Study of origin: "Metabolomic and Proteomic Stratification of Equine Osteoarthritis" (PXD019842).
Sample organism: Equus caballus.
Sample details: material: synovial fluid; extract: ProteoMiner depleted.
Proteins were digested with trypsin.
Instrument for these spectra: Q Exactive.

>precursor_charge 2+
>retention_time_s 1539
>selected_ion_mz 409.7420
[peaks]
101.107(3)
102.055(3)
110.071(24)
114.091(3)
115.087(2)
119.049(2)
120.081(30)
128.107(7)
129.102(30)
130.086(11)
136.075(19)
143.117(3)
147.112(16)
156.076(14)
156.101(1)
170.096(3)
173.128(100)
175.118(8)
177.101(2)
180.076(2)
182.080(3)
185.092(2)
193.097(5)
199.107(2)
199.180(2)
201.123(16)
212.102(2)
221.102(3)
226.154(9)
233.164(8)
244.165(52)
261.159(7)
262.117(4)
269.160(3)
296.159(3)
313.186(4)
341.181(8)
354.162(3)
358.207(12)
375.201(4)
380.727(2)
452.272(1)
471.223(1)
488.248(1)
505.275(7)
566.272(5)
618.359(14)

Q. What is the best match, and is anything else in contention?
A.
#1 SLLFNPK (99%)

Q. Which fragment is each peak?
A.
* 147.112 = y(1)
* 244.165 = y(2)
* 358.207 = y(3)
* 505.275 = y(4)
* 618.359 = y(5)
* 201.123 = b(2)
* 129.102 = y(1)-18
* 130.086 = y(1)-17
* 226.154 = y(2)-18
* 341.181 = y(3)-17
* 488.248 = y(4)-17
* 173.128 = a(2)
* 212.102 = int NP
* 233.164 = int LF-28
* 261.159 = int LF
* 262.117 = int FN
* 375.201 = int LFN
* 101.107 = imm. K
* 120.081 = imm. F

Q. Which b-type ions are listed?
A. b2.